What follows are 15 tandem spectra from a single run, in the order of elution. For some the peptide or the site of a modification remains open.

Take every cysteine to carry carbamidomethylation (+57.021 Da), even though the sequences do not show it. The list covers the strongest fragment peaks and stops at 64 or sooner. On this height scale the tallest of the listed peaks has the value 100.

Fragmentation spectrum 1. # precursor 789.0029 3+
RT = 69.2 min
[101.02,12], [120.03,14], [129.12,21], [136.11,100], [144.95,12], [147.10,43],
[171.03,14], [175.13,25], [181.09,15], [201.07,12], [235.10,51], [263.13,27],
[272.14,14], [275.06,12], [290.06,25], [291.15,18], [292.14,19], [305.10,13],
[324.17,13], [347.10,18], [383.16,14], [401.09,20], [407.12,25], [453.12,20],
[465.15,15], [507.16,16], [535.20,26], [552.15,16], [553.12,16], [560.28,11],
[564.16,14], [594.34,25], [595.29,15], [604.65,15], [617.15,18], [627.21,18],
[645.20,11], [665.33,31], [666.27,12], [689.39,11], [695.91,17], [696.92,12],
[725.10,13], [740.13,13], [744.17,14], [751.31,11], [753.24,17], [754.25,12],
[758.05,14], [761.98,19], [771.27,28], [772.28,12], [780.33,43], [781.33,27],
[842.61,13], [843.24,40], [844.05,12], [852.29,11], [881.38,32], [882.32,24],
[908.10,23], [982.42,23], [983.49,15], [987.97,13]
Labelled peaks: 120.03 -> Imm-F, 136.11 -> Imm-Y, 175.13 -> y1, 235.10 -> a2, 263.13 -> b2, 507.16 -> y4, 535.20 -> y10(2+), 594.34 -> y5, 665.33 -> y6, 666.27 -> y6+i, 780.33 -> y7, 781.33 -> y7+i, 843.24 -> b6, 844.05 -> b6+i, 881.38 -> y8, 982.42 -> y9, 983.49 -> y9+i
Candidate: VYQCEYCEYSTTDASGFKR selected as M+1 (99%)
Share of listed intensity explained: 40%
Protein: Zinc finger X-chromosomal protein (Zfx, P17012)
Location: 740-758

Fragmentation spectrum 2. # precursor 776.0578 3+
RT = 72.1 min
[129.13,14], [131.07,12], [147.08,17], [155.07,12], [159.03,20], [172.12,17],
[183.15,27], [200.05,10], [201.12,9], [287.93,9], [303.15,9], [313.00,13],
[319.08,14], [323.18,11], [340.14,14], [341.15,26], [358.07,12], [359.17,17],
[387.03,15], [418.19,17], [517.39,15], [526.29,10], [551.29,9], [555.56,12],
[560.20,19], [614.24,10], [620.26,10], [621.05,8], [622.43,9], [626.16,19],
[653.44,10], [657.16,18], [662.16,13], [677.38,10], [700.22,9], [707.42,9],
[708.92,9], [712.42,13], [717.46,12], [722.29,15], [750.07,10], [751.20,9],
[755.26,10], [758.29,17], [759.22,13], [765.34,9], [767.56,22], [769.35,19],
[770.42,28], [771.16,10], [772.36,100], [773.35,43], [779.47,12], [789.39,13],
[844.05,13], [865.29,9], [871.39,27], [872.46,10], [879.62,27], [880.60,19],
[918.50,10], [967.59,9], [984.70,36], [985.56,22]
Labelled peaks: 147.08 -> y1, 172.12 -> a2, 200.05 -> b2, 303.15 -> y3, 340.14 -> b4-H2O, 358.07 -> b4, 560.20 -> y5, 772.36 -> y7, 773.35 -> y7+i, 779.47 -> y14(2+), 844.05 -> y15(2+), 865.29 -> b9-H2O, 871.39 -> y8, 872.46 -> y8+i, 879.62 -> y16(2+), 984.70 -> y18(2+) or y9
Candidate: QAGTPLAEDQDQSLVPDKEGVK selected as M+1 (99%)
Share of listed intensity explained: 36%
Protein: Protein FAM193A (Fam193a, Q3UMC7)
Location: 157-178

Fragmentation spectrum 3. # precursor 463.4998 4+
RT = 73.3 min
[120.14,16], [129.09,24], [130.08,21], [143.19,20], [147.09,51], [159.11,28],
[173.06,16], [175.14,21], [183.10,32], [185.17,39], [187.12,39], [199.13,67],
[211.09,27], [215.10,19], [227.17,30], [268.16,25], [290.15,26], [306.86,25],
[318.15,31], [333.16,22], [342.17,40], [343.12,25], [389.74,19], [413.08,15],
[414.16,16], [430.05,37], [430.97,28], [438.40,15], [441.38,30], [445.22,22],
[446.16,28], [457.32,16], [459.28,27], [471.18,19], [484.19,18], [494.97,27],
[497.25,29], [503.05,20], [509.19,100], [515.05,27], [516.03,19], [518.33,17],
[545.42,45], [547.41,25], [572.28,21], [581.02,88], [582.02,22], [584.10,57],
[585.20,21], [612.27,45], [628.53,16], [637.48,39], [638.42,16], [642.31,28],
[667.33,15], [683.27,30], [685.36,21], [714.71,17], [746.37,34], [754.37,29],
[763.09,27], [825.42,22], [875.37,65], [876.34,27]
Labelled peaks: 129.09 -> y1-H2O, 147.09 -> y1, 306.86 -> y6(2+), 342.17 -> y7(2+), 459.28 -> p-H2O(4+), 471.18 -> b5, 497.25 -> y5, 584.10 -> y12(2+), 612.27 -> y6, 667.33 -> b7-H2O, 683.27 -> y7, 685.36 -> b7, 754.37 -> y8, 825.42 -> y9
Candidate: GIKGDITPLMAAAN[Deamidated]GGHVK (95%)
Mass error: -1.0 ppm
Share of listed intensity explained: 23%
Protein: Ankyrin repeat domain-containing protein 17 (Ankrd17, Q99NH0)
Location: 293-311

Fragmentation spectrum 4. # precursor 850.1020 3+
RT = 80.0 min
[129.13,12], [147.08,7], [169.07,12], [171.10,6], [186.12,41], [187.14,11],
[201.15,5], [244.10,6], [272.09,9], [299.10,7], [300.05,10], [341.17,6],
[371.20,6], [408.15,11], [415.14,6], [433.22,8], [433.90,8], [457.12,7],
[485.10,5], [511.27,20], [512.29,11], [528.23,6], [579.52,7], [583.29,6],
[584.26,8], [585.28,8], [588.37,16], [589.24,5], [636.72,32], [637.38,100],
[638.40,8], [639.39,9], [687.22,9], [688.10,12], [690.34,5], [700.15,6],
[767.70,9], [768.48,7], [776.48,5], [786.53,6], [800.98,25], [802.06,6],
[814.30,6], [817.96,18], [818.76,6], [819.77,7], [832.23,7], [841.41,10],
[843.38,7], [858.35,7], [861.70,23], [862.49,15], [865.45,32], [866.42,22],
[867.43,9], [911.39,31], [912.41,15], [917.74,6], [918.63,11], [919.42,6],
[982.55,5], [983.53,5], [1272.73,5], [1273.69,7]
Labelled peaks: 169.07 -> b2-NH3, 186.12 -> b2, 272.09 -> y2, 299.10 -> b3, 433.22 -> y8(2+), 485.10 -> b5, 511.27 -> y5, 584.26 -> b6, 588.37 -> y12(2+), 636.72 -> y13(2+), 639.39 -> y6, 687.22 -> y14(2+) or b13(2+), 767.70 -> y15(2+), 817.96 -> y16(2+), 861.70 -> y17(2+), 865.45 -> y8, 866.42 -> y8+i, 982.55 -> y19(2+), 1272.73 -> y13
Candidate: GQIGEVELSTCTPPGGVPEKPAAPR selected as M+1 (99%)
Share of listed intensity explained: 38%
Protein: Fanconi anemia core complex-associated protein 100 (Faap100, A2ACJ2)
Location: 166-190

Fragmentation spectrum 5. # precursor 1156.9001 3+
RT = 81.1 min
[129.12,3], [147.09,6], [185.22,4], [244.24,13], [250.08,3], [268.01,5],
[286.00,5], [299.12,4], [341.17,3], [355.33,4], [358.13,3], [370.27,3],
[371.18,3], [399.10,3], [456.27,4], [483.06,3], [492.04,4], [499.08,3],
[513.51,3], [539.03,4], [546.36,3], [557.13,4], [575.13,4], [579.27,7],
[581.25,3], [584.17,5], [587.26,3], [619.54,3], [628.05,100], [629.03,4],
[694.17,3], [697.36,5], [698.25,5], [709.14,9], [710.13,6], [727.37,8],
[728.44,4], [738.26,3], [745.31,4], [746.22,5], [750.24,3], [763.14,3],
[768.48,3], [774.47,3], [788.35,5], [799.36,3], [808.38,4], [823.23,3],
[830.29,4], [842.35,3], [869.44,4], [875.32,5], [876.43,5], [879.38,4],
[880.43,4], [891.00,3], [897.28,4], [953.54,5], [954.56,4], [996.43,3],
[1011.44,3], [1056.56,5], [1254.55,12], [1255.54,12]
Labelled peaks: 147.09 -> y1, 244.24 -> y2, 286.00 -> b3, 341.17 -> y3-NH3, 358.13 -> y3, 546.36 -> y5, 579.27 -> y11(2+), 628.05 -> y12(2+), 745.31 -> b8-H2O, 788.35 -> y7, 842.35 -> b9-H2O, 875.32 -> y8, 876.43 -> y17(2+), 1254.55 -> y12, 1255.54 -> y12+i
Candidate: STPSTSTTPTATQPTSLGQLAGQPPGQSNQTSNPK selected as M+1 (90%)
Share of listed intensity explained: 50%
Protein: Pogo transposable element with ZNF domain (Pogz, Q8BZH4)
Location: 251-285

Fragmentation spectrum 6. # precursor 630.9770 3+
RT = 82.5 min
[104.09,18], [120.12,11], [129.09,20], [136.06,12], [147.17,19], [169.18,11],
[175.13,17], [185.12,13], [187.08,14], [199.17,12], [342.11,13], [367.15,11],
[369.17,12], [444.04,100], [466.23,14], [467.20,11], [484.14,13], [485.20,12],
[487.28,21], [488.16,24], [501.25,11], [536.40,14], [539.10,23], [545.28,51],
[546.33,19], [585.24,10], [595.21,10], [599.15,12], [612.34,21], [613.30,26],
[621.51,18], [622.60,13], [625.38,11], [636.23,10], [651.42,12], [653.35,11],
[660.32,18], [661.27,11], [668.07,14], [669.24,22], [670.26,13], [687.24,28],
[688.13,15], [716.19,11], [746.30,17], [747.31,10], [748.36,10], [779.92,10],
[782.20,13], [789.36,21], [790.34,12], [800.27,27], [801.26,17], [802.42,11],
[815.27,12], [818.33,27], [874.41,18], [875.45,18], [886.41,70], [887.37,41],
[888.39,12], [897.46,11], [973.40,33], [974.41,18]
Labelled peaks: 104.09 -> Imm-M, 129.09 -> y1-H2O, 147.17 -> y1, 444.04 -> y8(2+), 487.28 -> y9(2+), 501.25 -> b5, 545.28 -> y5, 546.33 -> y5+i, 660.32 -> y6, 669.24 -> b7-H2O, 687.24 -> b7, 688.13 -> b7+i, 789.36 -> y7, 790.34 -> y7+i, 818.33 -> b8, 886.41 -> y8, 887.37 -> y8+i, 973.40 -> y9, 974.41 -> y9+i
Candidate: QATTVEGMVSPEDPTLSK selected as M+1 (99%)
Share of listed intensity explained: 47%
Protein: SPOC domain-containing protein 1 (Spocd1, B1ASB6)
Location: 66-83

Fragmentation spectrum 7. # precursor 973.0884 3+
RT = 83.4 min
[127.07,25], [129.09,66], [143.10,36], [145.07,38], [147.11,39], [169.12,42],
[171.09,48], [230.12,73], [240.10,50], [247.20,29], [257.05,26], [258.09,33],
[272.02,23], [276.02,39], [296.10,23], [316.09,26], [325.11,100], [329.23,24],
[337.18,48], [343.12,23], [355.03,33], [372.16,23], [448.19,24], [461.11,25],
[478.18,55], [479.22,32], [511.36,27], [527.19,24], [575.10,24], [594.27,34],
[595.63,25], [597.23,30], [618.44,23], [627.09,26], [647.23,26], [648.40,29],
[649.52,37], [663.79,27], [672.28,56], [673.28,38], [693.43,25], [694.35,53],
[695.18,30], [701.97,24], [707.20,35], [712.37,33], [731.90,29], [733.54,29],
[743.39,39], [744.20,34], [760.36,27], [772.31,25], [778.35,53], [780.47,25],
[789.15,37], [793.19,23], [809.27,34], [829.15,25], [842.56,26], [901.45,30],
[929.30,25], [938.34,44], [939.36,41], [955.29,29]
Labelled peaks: 129.09 -> y1-H2O, 143.10 -> a2, 147.11 -> y1, 171.09 -> b2, 276.02 -> y2, 461.11 -> y4-NH3, 478.18 -> y4, 527.19 -> y9(2+), 595.63 -> b11(2+), 597.23 -> b6, 694.35 -> b7-H2O, 695.18 -> b7-H2O+i, 707.20 -> y6, 712.37 -> b7, 760.36 -> y7-H2O, 778.35 -> y7, 780.47 -> b14-H2O(2+), 929.30 -> b9-NH3, 938.34 -> y8
Candidate: AVIKNADM[Oxidation]SEDMQQDAVDCATQAMEK selected as M+2 (70%); alternatively AVIKNADMSEDM[Oxidation]QQDAVDCATQAMEK selected as M+2 (30%)
Positional isomers that this scan does not fully resolve.
Protein: Dynein light chain 2, cytoplasmic (Dynll2, Q9D0M5)
Location: 6-31

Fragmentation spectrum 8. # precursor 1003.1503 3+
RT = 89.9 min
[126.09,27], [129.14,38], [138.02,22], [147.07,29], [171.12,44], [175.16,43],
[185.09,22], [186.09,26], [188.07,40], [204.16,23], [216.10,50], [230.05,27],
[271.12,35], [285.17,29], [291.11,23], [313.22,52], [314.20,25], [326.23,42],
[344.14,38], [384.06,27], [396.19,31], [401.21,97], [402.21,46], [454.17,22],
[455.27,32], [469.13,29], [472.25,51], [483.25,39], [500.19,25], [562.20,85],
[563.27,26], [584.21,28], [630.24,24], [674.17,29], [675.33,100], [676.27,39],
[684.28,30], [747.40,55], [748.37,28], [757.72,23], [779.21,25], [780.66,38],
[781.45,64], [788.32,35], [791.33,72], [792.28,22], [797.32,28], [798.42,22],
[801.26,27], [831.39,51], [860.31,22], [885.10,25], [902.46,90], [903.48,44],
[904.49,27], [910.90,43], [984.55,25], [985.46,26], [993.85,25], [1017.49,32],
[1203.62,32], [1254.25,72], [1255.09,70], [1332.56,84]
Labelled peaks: 175.16 -> y1, 188.07 -> a2, 216.10 -> b2, 344.14 -> b3, 384.06 -> b4-NH3, 401.21 -> b4, 402.21 -> y3, 483.25 -> b5-NH3, 500.19 -> b5, 562.20 -> y4, 563.27 -> y4+i, 584.21 -> b6-NH3, 675.33 -> y5, 676.27 -> y5+i, 684.28 -> b7-H2O, 788.32 -> y6, 902.46 -> y7 or b9, 910.90 -> y15(2+), 985.46 -> b10-H2O, 1017.49 -> y8, 1203.62 -> y10 or y21(2+), 1254.25 -> y22(2+), 1332.56 -> y11
Candidate: NTQGVTTISTPSKETEEGEDNLLCNLR selected as M+1 (99%)
Share of listed intensity explained: 45%
Protein: Integrator complex subunit 2 (Ints2, Q80UK8)
Location: 959-985

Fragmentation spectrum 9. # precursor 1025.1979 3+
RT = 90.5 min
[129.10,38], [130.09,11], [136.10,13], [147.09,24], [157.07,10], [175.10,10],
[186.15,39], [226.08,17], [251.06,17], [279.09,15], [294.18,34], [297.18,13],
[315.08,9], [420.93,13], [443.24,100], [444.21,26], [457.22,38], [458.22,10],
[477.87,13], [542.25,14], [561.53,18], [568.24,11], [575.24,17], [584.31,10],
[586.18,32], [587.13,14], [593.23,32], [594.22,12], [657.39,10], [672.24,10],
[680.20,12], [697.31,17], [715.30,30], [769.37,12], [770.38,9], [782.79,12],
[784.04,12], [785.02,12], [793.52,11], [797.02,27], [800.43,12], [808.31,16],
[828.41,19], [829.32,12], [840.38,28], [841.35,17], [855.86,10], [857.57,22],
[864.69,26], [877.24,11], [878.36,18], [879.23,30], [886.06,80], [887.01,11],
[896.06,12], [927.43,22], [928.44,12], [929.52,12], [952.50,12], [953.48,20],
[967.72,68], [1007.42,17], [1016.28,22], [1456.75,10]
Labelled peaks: 129.10 -> a1 or y1-H2O, 147.09 -> y1, 420.93 -> b8(2+), 443.24 -> y4, 444.21 -> y4+i, 542.25 -> y5, 584.31 -> b5, 769.37 -> b7, 800.43 -> y7, 840.38 -> b8, 841.35 -> b8+i, 929.52 -> y8, 953.48 -> b9, 1016.28 -> y19(2+), 1456.75 -> y13-H2O
Candidate: RLSVQGQAISVVGSQSTM[Oxidation]SPLEEEVPQAK selected as M+2 (85%)
Share of listed intensity explained: 28%
Protein: Symplekin (Sympk, Q80X82)
Location: 492-520

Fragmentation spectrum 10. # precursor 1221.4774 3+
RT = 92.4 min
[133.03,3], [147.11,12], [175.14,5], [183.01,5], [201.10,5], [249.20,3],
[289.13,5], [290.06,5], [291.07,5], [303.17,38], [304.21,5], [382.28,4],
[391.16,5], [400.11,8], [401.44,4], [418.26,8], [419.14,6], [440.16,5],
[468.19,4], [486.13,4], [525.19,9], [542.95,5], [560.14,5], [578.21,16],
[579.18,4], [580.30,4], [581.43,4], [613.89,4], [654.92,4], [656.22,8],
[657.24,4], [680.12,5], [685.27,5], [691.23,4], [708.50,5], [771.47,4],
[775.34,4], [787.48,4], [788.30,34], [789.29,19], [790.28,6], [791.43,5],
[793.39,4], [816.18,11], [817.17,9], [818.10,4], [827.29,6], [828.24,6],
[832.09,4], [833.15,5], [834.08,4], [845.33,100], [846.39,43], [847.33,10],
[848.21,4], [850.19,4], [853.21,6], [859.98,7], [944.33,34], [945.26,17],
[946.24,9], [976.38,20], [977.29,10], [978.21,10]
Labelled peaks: 175.14 -> y1, 303.17 -> y2, 400.11 -> y3-H2O, 418.26 -> y3, 468.19 -> b4, 525.19 -> b5, 560.14 -> y4-H2O, 578.21 -> y4, 579.18 -> y4+i, 656.22 -> b6, 657.24 -> b6+i, 691.23 -> y5, 788.30 -> y6, 789.29 -> y6+i, 816.18 -> b7, 845.33 -> y7, 846.39 -> y7+i, 944.33 -> b8, 945.26 -> b8+i, 976.38 -> y8, 977.29 -> y8+i
Candidate: VCAHGMCQPSSQSGFTCECEEGWMGPLCDQR selected as M+1 (98%)
Share of listed intensity explained: 64%
Protein: Slit homolog 2 protein (Slit2, Q9R1B9)
Location: 1332-1362

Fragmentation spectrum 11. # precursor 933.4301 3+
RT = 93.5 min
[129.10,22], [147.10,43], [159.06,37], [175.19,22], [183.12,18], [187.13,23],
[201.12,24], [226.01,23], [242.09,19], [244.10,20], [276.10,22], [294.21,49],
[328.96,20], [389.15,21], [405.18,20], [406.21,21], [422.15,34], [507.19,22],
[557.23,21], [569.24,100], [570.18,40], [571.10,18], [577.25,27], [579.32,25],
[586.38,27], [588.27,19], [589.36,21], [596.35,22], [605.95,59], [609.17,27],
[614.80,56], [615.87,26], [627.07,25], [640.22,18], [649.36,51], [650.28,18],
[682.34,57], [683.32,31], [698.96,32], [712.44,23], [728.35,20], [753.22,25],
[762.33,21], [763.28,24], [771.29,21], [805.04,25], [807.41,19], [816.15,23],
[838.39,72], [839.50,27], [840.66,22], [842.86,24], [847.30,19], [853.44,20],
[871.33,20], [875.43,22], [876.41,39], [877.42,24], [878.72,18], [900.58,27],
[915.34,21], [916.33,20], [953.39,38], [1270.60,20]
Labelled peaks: 129.10 -> y1-H2O, 147.10 -> y1, 159.06 -> a2, 187.13 -> b2, 226.01 -> b3-H2O, 244.10 -> b3, 276.10 -> y2-H2O, 294.21 -> y2, 405.18 -> y3-NH3, 422.15 -> y3, 569.24 -> y4, 570.18 -> y4+i, 682.34 -> y5, 683.32 -> y5+i, 698.96 -> b15-H2O(2+), 771.29 -> y14(2+), 838.39 -> y7, 839.50 -> y7+i, 847.30 -> b9, 871.33 -> y25(3+), 953.39 -> y8, 1270.60 -> y11
Candidate: VSGPSSDCGSHGQASITTDDGVIFQFK selected as M+1 (90%)
Share of listed intensity explained: 42%
Protein: E3 ubiquitin-protein ligase MYCBP2 (Mycbp2, Q7TPH6)
Location: 1337-1363

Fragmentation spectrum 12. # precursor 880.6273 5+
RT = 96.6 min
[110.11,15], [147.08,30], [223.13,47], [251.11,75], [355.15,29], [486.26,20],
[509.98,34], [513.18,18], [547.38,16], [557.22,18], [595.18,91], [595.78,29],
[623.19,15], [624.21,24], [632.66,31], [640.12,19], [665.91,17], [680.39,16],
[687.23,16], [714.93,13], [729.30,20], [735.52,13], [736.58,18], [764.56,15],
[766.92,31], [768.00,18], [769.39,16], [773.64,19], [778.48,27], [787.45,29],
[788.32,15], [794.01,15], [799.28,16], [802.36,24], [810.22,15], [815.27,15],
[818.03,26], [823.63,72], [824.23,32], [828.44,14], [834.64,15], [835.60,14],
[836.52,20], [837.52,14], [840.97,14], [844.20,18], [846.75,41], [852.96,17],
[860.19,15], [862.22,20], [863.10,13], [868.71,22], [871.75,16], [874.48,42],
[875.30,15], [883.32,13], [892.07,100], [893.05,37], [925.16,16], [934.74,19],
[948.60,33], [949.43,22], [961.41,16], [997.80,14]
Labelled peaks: 110.11 -> Imm-H, 147.08 -> y1, 223.13 -> a2, 251.11 -> b2, 557.22 -> b5-H2O, 787.45 -> y6, 788.32 -> y6+i, 834.64 -> b14(2+), 874.48 -> y7, 875.30 -> y7+i, 892.07 -> b15(2+), 925.16 -> y17(2+), 948.60 -> b16(2+), 961.41 -> y8
Candidate: HLPNLQM[Oxidation]HKENPVLDIVSNPEQSAVEQGDSNSSFNEHLK selected as M+1 (75%); alternatively HLPNLQMHKENP[Oxidation]VLDIVSNPEQSAVEQGDSNSSFNEHLK selected as M+1 (10%)
Positional isomers that this scan does not fully resolve.

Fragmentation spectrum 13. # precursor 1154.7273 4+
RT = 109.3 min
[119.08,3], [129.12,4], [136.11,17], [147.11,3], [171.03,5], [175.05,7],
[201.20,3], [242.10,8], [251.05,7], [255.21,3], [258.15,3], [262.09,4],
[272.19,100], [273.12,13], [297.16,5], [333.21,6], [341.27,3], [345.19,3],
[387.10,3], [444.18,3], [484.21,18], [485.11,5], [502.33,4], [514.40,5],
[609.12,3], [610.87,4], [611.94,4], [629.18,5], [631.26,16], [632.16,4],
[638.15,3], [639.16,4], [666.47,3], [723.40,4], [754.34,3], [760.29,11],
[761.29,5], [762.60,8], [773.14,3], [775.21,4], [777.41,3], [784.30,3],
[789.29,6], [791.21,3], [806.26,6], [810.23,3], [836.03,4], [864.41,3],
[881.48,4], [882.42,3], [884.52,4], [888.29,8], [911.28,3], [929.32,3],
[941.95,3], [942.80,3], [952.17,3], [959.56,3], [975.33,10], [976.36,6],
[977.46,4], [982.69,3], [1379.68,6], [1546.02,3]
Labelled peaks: 136.11 -> Imm-Y, 175.05 -> y1, 262.09 -> b2, 272.19 -> y2, 333.21 -> b3, 387.10 -> y3, 484.21 -> y4, 485.11 -> y4+i, 629.18 -> b6, 631.26 -> y5, 632.16 -> y5+i, 760.29 -> y6, 789.29 -> b7, 888.29 -> y7, 975.33 -> y8
Candidate: TCAPAQCPFPTREDCCPACDSCDYLGVSYLSSQEFPDPR selected as M+2 (90%)
Share of listed intensity explained: 52%
Protein: Kielin/chordin-like protein (Kcp, Q3U492)
Location: 762-800

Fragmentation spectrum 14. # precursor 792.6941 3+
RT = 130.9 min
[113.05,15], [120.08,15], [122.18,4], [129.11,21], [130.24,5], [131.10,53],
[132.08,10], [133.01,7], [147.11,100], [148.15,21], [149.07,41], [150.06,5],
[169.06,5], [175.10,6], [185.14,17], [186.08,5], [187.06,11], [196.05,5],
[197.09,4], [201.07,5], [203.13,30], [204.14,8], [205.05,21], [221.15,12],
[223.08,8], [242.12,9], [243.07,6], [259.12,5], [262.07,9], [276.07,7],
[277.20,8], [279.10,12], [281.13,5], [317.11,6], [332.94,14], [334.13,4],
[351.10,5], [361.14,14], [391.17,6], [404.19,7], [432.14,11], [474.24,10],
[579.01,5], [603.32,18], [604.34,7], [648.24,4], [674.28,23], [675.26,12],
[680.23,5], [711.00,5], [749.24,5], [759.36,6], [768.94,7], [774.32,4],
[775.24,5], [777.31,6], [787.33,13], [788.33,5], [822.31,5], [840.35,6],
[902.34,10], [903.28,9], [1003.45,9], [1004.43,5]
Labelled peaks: 120.08 -> Imm-F, 175.10 -> y1, 262.07 -> y2, 276.07 -> b2, 332.94 -> b3, 361.14 -> y3, 432.14 -> b4, 474.24 -> y4, 579.01 -> b5, 603.32 -> y5, 604.34 -> y5+i, 674.28 -> y6, 675.26 -> y6+i, 680.23 -> b6, 787.33 -> y7, 788.33 -> y7+i, 902.34 -> y8, 1003.45 -> y9, 1004.43 -> y9+i
Candidate: DCGVFTCPNSSFTDLAEIVSR selected as M+1 (98%)
Share of listed intensity explained: 27%
Protein: Patatin-like phospholipase domain-containing protein 7 (Pnpla7, A2AJ88)
Location: 1247-1267

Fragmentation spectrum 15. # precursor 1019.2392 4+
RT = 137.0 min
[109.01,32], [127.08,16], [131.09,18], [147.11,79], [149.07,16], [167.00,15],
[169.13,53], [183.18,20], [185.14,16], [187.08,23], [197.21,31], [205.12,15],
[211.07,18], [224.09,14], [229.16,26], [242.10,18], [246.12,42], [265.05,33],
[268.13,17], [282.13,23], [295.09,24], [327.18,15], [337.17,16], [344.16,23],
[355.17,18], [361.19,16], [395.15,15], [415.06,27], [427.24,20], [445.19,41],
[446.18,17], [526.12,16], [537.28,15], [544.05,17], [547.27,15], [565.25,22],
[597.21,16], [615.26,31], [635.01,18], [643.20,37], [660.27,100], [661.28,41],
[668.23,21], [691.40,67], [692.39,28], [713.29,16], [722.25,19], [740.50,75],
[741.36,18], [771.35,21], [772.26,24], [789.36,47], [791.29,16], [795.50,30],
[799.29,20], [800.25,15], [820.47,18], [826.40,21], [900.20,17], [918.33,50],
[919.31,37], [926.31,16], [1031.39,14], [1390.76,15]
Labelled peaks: 147.11 -> y1, 229.16 -> y2-NH3, 246.12 -> y2, 268.13 -> b3-H2O, 282.13 -> y5(2+), 344.16 -> y3-NH3, 361.19 -> y3, 395.15 -> y7(2+), 615.26 -> b6-H2O, 660.27 -> y6, 661.28 -> y6+i, 691.40 -> y13-H3PO4(2+) or b14(2+), 740.50 -> y13(2+), 771.35 -> y7-H2O, 772.26 -> y7-NH3, 789.36 -> y7, 918.33 -> y8, 919.31 -> y8+i, 1031.39 -> y9, 1390.76 -> y24(2+)
Candidate: STPVFTPGSLPIPSQPEFSHDIFIPS[Phospho]PSLEEPSDDVK (40%); alternatively STPVFTPGSLPIPSQPEFSHDIFIPSPS[Phospho]LEEPSDDVK (10%); alternatively STPVFT[Phospho]PGSLPIPSQPEFSHDIFIPSPSLEEPSDDVK (10%); alternatively ST[Phospho]PVFTPGSLPIPSQPEFSHDIFIPSPSLEEPSDDVK (5%)
Positional isomers that this scan does not fully resolve.

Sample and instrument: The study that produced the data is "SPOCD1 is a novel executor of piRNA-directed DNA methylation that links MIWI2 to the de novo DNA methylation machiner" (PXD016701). The sample is from Mus musculus. Cleaved with trypsin. Instrument: Orbitrap Fusion Lumos; fragmentation: HCD. MS2 resolution: low (0.5 m/z tolerance).